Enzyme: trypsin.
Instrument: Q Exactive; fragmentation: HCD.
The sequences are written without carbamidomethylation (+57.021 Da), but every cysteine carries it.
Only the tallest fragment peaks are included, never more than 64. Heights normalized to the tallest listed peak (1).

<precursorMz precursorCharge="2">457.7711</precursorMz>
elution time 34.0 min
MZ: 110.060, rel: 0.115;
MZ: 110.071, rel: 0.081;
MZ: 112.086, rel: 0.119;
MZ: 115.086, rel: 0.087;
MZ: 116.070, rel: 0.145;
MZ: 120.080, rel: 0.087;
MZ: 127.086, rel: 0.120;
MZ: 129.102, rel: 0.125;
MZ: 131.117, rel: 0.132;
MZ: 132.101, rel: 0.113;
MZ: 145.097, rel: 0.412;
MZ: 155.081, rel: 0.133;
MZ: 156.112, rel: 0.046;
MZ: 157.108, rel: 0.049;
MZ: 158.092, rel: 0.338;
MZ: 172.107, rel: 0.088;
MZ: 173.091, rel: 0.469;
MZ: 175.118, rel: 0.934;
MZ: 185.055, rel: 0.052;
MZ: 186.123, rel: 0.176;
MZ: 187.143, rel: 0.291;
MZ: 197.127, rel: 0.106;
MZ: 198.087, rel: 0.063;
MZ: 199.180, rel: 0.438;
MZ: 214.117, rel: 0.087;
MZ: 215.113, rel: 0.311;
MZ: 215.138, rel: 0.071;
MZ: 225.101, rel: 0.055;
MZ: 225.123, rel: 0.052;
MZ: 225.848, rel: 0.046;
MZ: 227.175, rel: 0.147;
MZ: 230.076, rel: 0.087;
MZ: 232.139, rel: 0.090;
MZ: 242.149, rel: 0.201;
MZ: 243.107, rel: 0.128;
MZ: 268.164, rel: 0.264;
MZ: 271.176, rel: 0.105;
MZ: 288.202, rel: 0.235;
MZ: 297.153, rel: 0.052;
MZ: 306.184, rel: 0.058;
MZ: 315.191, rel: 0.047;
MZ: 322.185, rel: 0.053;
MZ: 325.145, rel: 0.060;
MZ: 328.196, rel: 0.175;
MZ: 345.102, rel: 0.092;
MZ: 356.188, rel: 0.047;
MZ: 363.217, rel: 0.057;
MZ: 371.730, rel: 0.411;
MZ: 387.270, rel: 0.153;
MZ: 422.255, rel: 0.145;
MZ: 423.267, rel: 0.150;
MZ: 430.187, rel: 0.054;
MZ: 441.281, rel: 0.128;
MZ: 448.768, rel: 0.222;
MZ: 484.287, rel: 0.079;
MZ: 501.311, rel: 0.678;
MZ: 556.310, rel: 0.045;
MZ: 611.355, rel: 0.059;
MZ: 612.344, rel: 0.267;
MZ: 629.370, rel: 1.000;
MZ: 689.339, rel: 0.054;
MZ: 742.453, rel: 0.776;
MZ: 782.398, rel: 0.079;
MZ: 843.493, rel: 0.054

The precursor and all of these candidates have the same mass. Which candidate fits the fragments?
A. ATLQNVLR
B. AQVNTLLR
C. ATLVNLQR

Option A: ATLQNVLR. Matches among the b and y ions: 11 for A, 4 for B and 8 for C.

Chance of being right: 0.99
Peaks accounted for: 112.086: Imm-R-NH3; 145.097: a2; 155.081: b2-H2O; 157.108: y1-H2O; 158.092: y1-NH3; 173.091: b2; 175.118: y1; 186.123: NV-CO internal; 187.143: TL-CO internal; 197.127: TL-H2O internal; 214.117: NV internal; 215.113: QN-CO internal; 215.138: TL internal; 242.149: LQ internal; 243.107: QN internal; 268.164: b3-H2O; 271.176: y2-NH3; 288.202: y2; 315.191: y5++; 356.188: LQN internal; 363.217: y6-NH3++; 371.730: y6++; 387.270: y3; 422.255: y7++; 448.768: parent-H2O++; 484.287: y4-NH3; 501.311: y4; 612.344: y5-NH3; 629.370: y5; 742.453: y6; 843.493: y7